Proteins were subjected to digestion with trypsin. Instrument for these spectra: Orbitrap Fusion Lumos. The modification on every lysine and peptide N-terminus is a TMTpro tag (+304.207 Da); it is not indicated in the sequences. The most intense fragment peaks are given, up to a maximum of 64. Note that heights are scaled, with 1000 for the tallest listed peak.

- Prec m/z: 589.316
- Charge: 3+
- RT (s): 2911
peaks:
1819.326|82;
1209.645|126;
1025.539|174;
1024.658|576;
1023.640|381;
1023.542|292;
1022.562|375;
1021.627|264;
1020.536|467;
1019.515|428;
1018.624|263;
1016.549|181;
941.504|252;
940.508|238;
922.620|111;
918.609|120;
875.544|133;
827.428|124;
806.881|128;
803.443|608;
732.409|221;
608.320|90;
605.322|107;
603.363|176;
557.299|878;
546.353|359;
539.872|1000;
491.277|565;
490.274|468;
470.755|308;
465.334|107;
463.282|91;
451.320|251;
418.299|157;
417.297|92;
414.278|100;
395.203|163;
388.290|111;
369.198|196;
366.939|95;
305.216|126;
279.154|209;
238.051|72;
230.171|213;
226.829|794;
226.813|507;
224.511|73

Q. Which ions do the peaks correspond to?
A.
279.15  b2++
305.22  tag ion
369.20  b4-H2O++
414.28  a1
470.76  y8++
490.27  y4
557.30  b2
603.36  y5
605.32  y11++
732.41  y6
803.44  y7
940.51  y8
941.50  y8 isotope
1209.65  y11

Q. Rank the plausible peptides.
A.
  HDPTAHAEIMALR (firm, 99%)

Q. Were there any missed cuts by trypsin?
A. None present.